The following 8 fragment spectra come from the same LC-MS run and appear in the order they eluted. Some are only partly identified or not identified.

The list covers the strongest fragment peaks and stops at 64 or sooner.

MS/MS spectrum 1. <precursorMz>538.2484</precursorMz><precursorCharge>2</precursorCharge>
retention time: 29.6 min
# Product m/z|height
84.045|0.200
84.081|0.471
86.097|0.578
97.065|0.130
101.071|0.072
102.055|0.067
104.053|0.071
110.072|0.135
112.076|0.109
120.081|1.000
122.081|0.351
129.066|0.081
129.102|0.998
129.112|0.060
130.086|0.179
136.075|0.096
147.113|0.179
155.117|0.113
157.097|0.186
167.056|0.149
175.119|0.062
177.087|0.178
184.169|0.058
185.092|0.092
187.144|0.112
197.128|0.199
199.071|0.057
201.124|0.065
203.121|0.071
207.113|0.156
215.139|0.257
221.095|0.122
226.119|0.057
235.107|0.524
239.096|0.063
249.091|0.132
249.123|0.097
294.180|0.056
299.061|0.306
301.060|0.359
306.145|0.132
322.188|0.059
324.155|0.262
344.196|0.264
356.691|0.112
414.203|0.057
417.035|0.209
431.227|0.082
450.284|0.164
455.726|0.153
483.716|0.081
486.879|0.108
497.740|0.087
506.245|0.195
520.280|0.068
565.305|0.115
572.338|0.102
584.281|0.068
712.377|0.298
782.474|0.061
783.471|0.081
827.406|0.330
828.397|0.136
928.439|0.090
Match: M(ox)TDFDRFK
Estimated probability: 98%
Peak annotations: 84.081 -> imm. K-NH3 | 104.053 -> imm. M | 120.081 -> imm. F | 129.102 -> y1-H2O | 129.112 -> imm. R | 130.086 -> y1-NH3 | 147.113 -> y1 | 185.092 -> b2-CH4SO | 221.095 -> a2 | 249.091 -> b2 | 294.180 -> y2 | 356.691 -> y5++ | 414.203 -> y6++ | 450.284 -> y3 | 455.726 -> y7-H2O++ | 506.245 -> prec-CH4SO++ | 565.305 -> y4 | 712.377 -> y5 | 827.406 -> y6 | 928.439 -> y7

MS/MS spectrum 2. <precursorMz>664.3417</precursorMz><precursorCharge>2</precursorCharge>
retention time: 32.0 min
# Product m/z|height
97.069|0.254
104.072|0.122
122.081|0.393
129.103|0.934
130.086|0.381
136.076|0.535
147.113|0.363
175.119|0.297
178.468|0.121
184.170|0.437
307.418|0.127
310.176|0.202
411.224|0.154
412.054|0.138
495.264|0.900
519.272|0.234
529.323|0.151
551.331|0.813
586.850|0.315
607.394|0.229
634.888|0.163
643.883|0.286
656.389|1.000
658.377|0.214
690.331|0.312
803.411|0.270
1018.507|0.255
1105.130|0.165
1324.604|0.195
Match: GRSFAGNLNTYK
Estimated probability: 98%
Peak annotations: 129.103 -> y1-H2O | 130.086 -> y1-NH3 | 136.076 -> imm. Y | 147.113 -> y1 | 310.176 -> y2 | 411.224 -> y3 | 519.272 -> b5 | 690.331 -> b7 | 803.411 -> b8 | 1018.507 -> b10

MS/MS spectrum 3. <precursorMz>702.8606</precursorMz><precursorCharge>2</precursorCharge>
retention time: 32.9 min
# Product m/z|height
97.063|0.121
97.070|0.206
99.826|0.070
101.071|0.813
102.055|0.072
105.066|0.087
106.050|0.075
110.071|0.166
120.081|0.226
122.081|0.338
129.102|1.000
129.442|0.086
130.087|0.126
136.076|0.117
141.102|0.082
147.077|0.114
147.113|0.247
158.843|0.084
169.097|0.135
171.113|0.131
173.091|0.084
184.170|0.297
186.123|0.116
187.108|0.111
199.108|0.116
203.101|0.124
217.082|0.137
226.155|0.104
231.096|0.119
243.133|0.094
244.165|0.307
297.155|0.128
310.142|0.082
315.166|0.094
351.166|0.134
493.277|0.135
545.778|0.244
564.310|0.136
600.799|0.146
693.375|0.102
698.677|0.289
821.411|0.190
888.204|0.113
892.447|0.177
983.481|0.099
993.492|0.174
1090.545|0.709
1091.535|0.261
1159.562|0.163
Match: VSQPTAEQAQAFK
Estimated probability: 99%
Peak annotations: 101.071 -> imm. Q | 102.055 -> imm. E | 120.081 -> imm. F | 129.102 -> y1-H2O | 130.087 -> y1-NH3 | 147.113 -> y1 | 169.097 -> b2-H2O | 187.108 -> b2 | 297.155 -> b3-H2O | 315.166 -> b3 | 493.277 -> y4 | 545.778 -> y10++ | 564.310 -> y5 | 600.799 -> y11-H2O++ | 821.411 -> y7 | 892.447 -> y8 | 993.492 -> y9 | 1090.545 -> y10

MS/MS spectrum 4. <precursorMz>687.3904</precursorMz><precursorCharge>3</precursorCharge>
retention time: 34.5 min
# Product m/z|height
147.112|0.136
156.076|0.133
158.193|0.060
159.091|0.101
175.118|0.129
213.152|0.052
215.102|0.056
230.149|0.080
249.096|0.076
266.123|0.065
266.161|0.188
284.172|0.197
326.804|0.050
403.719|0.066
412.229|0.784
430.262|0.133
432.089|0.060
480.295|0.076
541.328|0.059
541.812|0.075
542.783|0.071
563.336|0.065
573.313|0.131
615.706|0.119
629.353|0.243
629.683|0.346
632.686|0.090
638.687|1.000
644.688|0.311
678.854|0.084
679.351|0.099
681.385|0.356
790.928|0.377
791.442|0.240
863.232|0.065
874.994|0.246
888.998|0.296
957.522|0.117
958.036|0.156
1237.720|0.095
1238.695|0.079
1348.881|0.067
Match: AIRRNPDTQWITKPVHK
Estimated probability: 60%
Alternatives: anything else (prob. 40%)
Peak annotations: 147.112 -> y1 | 159.091 -> imm. W | 266.161 -> y2-H2O | 284.172 -> y2 | 403.719 -> b7-NH3++ | 412.229 -> b7++ | 480.295 -> y4 | 681.385 -> prec-H2O+++ | 790.928 -> b13++ | 888.998 -> b15++ | 957.522 -> b16++ | 1237.720 -> y10

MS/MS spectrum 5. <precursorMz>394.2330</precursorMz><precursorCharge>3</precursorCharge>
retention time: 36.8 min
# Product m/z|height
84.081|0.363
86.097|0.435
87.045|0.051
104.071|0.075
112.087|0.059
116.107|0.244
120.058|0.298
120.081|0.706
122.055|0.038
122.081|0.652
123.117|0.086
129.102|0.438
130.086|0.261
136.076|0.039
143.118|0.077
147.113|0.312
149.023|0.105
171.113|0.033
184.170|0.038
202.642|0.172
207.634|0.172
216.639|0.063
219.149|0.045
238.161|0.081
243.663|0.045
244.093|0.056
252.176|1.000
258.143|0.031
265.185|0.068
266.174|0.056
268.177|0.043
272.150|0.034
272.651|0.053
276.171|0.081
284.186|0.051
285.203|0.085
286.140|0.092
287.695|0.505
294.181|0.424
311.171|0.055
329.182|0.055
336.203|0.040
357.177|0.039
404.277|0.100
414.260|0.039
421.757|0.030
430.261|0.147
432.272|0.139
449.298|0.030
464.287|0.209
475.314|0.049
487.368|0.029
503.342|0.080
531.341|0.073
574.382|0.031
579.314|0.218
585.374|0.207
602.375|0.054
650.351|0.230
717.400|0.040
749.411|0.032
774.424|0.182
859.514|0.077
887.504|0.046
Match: RKFVADGIFK
Estimated probability: 90%
Peak annotations: 84.081 -> imm. K-NH3 | 86.097 -> imm. L/I | 112.087 -> imm. R-NH3 | 120.081 -> imm. F | 129.102 -> y1-H2O | 130.086 -> y1-NH3 | 143.118 -> internal VA-CO | 147.113 -> y1 | 171.113 -> internal VA | 207.634 -> b3-H2O++ | 216.639 -> b3++ | 244.093 -> internal ADG | 266.174 -> b4++ | 268.177 -> b2-NH3 | 276.171 -> y2-H2O | 285.203 -> b2 | 286.140 -> internal VAD | 294.181 -> y2 | 357.177 -> internal ADGI | 404.277 -> a3 | 414.260 -> b3-H2O | 432.272 -> b3 | 464.287 -> y4 | 503.342 -> a4 | 531.341 -> b4 | 574.382 -> a5 | 579.314 -> y5 | 602.375 -> b5 | 650.351 -> y6 | 717.400 -> b6 | 774.424 -> b7 | 859.514 -> a8 | 887.504 -> b8

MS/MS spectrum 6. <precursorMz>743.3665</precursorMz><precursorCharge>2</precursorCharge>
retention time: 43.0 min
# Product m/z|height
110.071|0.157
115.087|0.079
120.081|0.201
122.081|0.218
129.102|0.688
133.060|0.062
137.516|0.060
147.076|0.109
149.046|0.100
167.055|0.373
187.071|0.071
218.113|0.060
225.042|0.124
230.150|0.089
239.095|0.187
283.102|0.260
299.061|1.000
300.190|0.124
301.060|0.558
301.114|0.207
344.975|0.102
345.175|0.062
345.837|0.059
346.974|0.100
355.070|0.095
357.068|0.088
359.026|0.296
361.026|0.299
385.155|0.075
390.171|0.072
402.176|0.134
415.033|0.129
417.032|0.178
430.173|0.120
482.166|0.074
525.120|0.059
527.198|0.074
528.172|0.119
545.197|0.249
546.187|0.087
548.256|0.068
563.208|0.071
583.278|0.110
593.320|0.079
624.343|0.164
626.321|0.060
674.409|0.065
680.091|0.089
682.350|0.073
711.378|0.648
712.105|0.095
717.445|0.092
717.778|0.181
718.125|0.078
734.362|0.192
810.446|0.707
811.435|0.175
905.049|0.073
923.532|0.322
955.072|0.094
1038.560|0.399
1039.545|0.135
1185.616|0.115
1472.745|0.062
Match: EGNFDIVSGTRYK
Estimated probability: 90%
Peak annotations: 120.081 -> imm. F | 129.102 -> y1-H2O | 187.071 -> b2 | 283.102 -> b3-H2O | 300.190 -> internal IVS | 301.114 -> b3 | 345.175 -> internal VSGT | 430.173 -> b4-H2O | 545.197 -> b5-H2O | 546.187 -> b5-NH3 | 563.208 -> b5 | 593.320 -> y10++ | 624.343 -> y5 | 711.378 -> y6 | 734.362 -> prec-H2O++ | 810.446 -> y7 | 923.532 -> y8 | 1038.560 -> y9 | 1185.616 -> y10

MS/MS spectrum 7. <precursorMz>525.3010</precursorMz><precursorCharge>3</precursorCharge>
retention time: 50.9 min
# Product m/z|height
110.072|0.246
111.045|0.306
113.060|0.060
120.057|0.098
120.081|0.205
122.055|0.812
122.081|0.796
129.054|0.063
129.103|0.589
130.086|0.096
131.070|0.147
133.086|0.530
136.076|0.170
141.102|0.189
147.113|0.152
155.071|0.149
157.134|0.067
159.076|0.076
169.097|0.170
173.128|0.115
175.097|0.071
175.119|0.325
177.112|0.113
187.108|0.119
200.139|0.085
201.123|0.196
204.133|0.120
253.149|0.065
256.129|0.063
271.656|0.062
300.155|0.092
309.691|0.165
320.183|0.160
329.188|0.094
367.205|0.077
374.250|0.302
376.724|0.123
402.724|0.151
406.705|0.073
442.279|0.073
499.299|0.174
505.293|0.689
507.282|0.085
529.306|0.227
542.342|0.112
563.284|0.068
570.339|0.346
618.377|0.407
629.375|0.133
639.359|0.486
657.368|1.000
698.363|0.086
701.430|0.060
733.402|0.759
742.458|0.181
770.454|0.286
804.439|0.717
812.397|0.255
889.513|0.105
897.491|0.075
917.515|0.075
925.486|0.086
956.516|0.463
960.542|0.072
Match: RAITGASLADIMAKR
Estimated probability: 99%
Peak annotations: 159.076 -> internal TG | 173.128 -> internal SL-CO | 175.119 -> y1 | 200.139 -> internal AK | 201.123 -> internal SL | 253.149 -> y4++ | 300.155 -> internal LAD | 309.691 -> y5++ | 320.183 -> b7-H2O++ | 329.188 -> b7++ | 367.205 -> y6++ | 374.250 -> y3 | 376.724 -> b8-H2O++ | 402.724 -> y7++ | 442.279 -> b4 | 499.299 -> b5 | 505.293 -> y4 | 542.342 -> a6 | 570.339 -> b6 | 618.377 -> y5 | 629.375 -> a7 | 639.359 -> b7-H2O | 657.368 -> b7 | 733.402 -> y6 | 742.458 -> a8 | 770.454 -> b8 | 804.439 -> y7 | 917.515 -> y8 | 956.516 -> b10

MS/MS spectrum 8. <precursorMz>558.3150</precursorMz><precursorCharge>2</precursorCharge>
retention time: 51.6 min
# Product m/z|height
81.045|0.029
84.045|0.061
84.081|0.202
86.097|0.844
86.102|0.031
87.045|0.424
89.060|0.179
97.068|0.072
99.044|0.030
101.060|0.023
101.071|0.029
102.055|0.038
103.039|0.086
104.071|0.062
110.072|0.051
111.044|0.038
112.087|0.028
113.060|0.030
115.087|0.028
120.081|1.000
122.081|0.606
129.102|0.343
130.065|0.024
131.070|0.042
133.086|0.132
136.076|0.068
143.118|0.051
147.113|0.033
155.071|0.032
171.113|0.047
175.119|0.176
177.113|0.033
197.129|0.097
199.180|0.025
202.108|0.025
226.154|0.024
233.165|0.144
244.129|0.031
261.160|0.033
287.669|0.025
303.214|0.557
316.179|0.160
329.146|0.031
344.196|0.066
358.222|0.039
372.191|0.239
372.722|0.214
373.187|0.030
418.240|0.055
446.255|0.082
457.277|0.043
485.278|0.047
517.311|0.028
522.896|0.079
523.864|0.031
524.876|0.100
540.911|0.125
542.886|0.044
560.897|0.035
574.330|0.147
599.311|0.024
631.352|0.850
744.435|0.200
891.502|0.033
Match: (pyro)-QIFLGGVDKR
Estimated probability: 98%
Peak annotations: 84.045 -> a1 | 84.081 -> imm. K-NH3 | 86.097 -> imm. L/I | 101.071 -> imm. Q | 112.087 -> imm. R-NH3 | 120.081 -> imm. F | 143.118 -> internal LG-CO | 171.113 -> internal LG | 175.119 -> y1 | 197.129 -> a2 | 233.165 -> internal IF-CO | 244.129 -> internal DK | 261.160 -> internal IF | 287.669 -> y5++ | 303.214 -> y2 | 316.179 -> y6++ | 329.146 -> internal GGVD | 344.196 -> a3 | 372.191 -> b3 | 372.722 -> y7++ | 418.240 -> y3 | 446.255 -> y8++ | 457.277 -> a4 | 485.278 -> b4 | 517.311 -> y4 | 574.330 -> y5 | 631.352 -> y6 | 744.435 -> y7 | 891.502 -> y8

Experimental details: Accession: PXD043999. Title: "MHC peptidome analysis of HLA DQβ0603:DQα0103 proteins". The analysed material came from Homo sapiens. Sample conditions: material: EBV-transformed B cell line, HLA-DQ peptidome. Enzyme field: none; sample not digested. Fragmentation by HCD; spectra measured on Q Exactive.